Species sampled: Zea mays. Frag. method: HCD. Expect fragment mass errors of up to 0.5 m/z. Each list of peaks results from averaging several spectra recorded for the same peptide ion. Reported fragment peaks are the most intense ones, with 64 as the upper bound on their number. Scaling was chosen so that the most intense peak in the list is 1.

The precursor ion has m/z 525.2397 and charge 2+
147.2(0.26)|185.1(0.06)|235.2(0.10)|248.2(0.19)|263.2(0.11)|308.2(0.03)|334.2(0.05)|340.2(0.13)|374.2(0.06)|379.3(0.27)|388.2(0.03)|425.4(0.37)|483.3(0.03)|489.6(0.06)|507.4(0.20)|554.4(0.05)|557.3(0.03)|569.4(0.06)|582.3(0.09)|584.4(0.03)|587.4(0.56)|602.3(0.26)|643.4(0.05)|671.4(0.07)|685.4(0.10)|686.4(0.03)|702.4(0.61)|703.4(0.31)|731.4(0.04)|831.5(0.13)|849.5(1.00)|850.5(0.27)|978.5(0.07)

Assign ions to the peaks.
- 147.2: y1 +K
- 248.2: y2 +T
- 379.3: y3 +M
- 587.4: y5 +AH
- 702.4: y6 +D
- 849.5: y7 +F
- 425.4: y7++
- 978.5: y8 +E
- 671.4: b6
- 569.4: y5-H2O
- 685.4: y6-NH3
- 831.5: y7-H2O
- 643.4: a6
- 686.4: y6-NH3 13C
- 703.4: y6 13C
- 850.5: y7 13C

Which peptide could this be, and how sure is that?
{"AEFDAHMTK": "confident, 99%"}

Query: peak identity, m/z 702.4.
m/z 702.4: y6, the last 6 residues (DAHMTK), charge 1+.

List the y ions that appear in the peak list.
y1, y2, y3, y5, y6, y7 and y8.

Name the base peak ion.
You are looking at y7 at m/z 849.5, which corresponds to the last 7 residues (FDAHMTK), charge 1+.